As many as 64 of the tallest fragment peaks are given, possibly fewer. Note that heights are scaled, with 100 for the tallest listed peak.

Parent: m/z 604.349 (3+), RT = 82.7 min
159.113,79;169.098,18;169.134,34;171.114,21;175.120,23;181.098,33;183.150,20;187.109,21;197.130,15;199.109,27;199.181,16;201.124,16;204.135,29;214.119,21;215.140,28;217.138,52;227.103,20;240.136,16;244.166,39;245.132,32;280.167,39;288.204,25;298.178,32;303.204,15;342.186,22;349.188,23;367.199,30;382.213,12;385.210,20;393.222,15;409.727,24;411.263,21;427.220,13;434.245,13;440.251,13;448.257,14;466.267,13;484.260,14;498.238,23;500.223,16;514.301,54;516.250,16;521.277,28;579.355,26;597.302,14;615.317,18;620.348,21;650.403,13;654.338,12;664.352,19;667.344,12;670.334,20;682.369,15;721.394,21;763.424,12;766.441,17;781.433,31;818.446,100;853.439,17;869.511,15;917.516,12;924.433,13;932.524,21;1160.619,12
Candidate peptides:
* IMAPAPTVLVPTVSMVGK: 0.99
Mods: none | Chemical formula: C82H143N19O22S2 | Calculated mass: 1810.0096 Da | Share of listed intensity explained: 45% | Protein: RNA-binding protein 25 (RBM25, P49756) | Protein positions: 46-63 | Taxon: Homo sapiens | Measured neutral mass: 1810.025 Da
Interpreted peaks: [(187.109, "y2-NH3"), (204.135, "y2"), (217.138, "a2"), (240.136, "internal-APA"), (245.132, "b2"), (280.167, "internal-PTV-H2O"), (298.178, "internal-PTV"), (303.204, "y3"), (367.199, "internal-PAPT"), (385.210, "internal-PTVS"), (409.727, "y8++"), (411.263, "internal-PTVL"), (434.245, "y4"), (466.267, "internal-PAPTV"), (484.260, "b5"), (516.250, "internal-PTVSM"), (521.277, "y5"), (579.355, "internal-PAPTVL"), (615.317, "internal-PTVSMV"), (620.348, "y6"), (664.352, "b7-H2O"), (721.394, "y7"), (763.424, "b8-H2O"), (781.433, "b8"), (818.446, "y8"), (917.516, "y9")]

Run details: Species sampled: Homo sapiens. Sample conditions: extract: multiplexed inhibitor bead enrichment, on-bead trypsin digestion; method: Q Exactive LC-MS/MS. Which fragmentation method? HCD.